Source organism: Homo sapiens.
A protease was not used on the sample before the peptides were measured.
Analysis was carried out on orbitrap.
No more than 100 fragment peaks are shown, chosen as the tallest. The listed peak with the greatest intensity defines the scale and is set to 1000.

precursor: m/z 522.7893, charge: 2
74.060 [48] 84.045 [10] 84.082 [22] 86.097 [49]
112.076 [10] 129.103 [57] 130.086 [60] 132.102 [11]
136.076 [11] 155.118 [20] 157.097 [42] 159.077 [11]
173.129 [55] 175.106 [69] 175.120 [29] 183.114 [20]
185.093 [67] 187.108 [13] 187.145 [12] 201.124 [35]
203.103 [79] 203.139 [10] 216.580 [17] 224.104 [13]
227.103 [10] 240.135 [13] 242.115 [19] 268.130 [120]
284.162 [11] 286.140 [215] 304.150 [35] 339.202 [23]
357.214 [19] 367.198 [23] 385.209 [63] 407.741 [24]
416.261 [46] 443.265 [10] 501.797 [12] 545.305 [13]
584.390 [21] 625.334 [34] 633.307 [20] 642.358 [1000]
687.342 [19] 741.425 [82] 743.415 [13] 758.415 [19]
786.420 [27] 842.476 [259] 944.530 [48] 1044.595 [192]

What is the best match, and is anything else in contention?
TTTVPEIQR
Match confidence: 0.99

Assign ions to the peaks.
74.060  a1
84.045  E-H2O immonium
86.097  L/I immonium
173.129  internal TV-CO
175.106  a2
175.120  y1
183.114  internal TV-H2O
185.093  b2-H2O
201.124  internal TV
203.103  b2
227.103  internal PE
286.140  b3-H2O
304.150  b3
385.209  b4-H2O
416.261  y3
545.305  y4
625.334  y5-NH3
642.358  y5
741.425  y6
842.476  y7

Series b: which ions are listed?
b2 and b3.

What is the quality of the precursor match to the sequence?
The computed m/z is 522.7878; the error is therefore +2.8 ppm.